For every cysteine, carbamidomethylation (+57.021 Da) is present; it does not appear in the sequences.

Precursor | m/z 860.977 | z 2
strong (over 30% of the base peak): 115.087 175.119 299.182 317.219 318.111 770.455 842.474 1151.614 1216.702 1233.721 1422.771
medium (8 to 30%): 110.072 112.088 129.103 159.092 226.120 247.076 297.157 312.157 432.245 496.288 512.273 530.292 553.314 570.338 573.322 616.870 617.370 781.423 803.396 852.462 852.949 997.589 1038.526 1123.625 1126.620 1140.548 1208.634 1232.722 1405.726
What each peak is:
- y1, 175.119
- y5, 570.338
- y7, 770.455
- y9, 997.589
- y10, 1126.620
- y13, 1422.771
- b3, 299.182
- b10, 1038.526
- b11, 1151.614
- b12, 1208.634
- y4-NH3, 496.288
- y5-NH3, 553.314
- y13-NH3, 1405.726
- y14-NH3++, 781.423
- a2, 115.087
- a11, 1123.625
- prec-NH3++, 852.462
- int PQ, 226.120
- int PAQ, 297.157
- imm. R-NH3, 112.088
Peptide matches: {"AARPAQENISLGPQIR": 0.99}
Calculated mass: 1719.9380 Da
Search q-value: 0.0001
From protein: Small ribosomal subunit protein uS11 (rps-14, P19115)
Location: 6-21
Taxon: Neurospora crassa
Measured neutral mass: 1719.939 Da

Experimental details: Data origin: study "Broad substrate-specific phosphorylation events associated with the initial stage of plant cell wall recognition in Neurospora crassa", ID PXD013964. Taxon: Neurospora crassa. Sample details: strain: FGSC 2489; genotype: wild type; medium: Vogel's salts, pre-grown on 2% sucrose; treatment: glucomannodextrins; dose: 2 mM; time: 2 minute. Digested with trypsin. Recorded on Q Exactive.